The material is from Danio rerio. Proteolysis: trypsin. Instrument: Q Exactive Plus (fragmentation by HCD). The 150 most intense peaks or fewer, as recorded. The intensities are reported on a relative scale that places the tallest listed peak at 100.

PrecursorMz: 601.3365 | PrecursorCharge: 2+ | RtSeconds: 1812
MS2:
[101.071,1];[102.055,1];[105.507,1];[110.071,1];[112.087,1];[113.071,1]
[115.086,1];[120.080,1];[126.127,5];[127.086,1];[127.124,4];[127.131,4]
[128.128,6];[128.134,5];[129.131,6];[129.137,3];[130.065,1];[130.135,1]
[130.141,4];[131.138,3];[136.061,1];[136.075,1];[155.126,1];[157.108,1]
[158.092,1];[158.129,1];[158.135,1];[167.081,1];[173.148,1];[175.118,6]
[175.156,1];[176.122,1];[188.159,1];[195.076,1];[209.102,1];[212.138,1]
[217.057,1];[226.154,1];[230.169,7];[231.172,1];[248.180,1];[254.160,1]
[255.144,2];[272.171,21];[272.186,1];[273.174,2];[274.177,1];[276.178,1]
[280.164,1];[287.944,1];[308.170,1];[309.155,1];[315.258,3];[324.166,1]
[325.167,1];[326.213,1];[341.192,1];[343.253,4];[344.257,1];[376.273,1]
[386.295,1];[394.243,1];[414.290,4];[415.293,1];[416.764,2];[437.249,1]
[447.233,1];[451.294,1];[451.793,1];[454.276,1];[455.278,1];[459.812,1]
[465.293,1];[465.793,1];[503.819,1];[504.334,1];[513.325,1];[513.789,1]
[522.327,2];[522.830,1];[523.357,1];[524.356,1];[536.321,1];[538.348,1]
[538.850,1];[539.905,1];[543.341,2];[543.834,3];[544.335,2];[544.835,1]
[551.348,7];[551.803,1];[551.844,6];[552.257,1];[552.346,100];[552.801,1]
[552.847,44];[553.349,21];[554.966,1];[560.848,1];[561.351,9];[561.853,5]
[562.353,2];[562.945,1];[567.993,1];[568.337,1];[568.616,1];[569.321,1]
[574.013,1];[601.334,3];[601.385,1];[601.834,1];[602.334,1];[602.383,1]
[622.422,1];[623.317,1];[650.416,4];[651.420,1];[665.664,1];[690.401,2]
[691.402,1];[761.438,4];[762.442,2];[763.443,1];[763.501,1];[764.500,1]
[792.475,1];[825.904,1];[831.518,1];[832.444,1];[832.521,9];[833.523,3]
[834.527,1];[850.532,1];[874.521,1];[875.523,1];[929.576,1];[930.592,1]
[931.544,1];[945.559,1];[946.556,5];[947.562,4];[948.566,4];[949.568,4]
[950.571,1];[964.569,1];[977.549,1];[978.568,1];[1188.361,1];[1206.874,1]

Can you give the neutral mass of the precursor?
By the relation M = (m/z − 1.00728) × 2, M is 1200.658 Da.

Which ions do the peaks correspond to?
  175.118 y1 +R
  272.171 y2 +P
  552.257 y4 +LS[Phospho]
  343.253 b1 +[TMT6plex]-L
  414.290 b2 +A
  551.348 b3 +H
  650.416 b4 +V
  763.501 b5 +L
  157.108 y1-H2O
  158.092 y1-NH3
  254.160 y2-H2O
  255.144 y2-NH3
  341.192 y3-H3PO4
  454.276 y4-H3PO4
  690.401 y6-H3PO4
  761.438 y7-H3PO4
  832.521 b6-H3PO4
  416.764 b6-H3PO4++
  929.576 b7-H3PO4
  465.293 b7-H3PO4++
  315.258 a1
  386.295 a2
  523.357 a3
  622.422 a4
  552.346 p-H3PO4++
  601.334 p++
  209.102 internal AH
  308.170 internal AHV
  110.071 imm. H
  112.087 imm. R-NH3
  230.169 cleaved tag
  126.127 reporter ion
  127.124 reporter ion
  127.131 reporter ion
  128.128 reporter ion
  128.134 reporter ion
  129.131 reporter ion
  129.137 reporter ion
  130.135 reporter ion
  130.141 reporter ion
  131.138 reporter ion
  176.122 y1 M+1
  231.172 cleaved tag M+1
  273.174 y2 M+1
  274.177 y2 M+2
  344.257 b1 M+1
  415.293 b2 M+1
  455.278 y4-H3PO4 M+1
  524.356 a3 M+1
  552.847 p-H3PO4++ M+1
  553.349 p-H3PO4++ M+2
  601.834 p++ M+1
  602.334 p++ M+2
  651.420 b4 M+1
  691.402 y6-H3PO4 M+1
  762.442 y7-H3PO4 M+1
  763.443 y7-H3PO4 M+2
  764.500 b5 M+1
  833.523 b6-H3PO4 M+1
  834.527 b6-H3PO4 M+2

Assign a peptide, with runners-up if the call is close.
1. [TMT6plex]-LAHVLS[Phospho]PR (almost certain)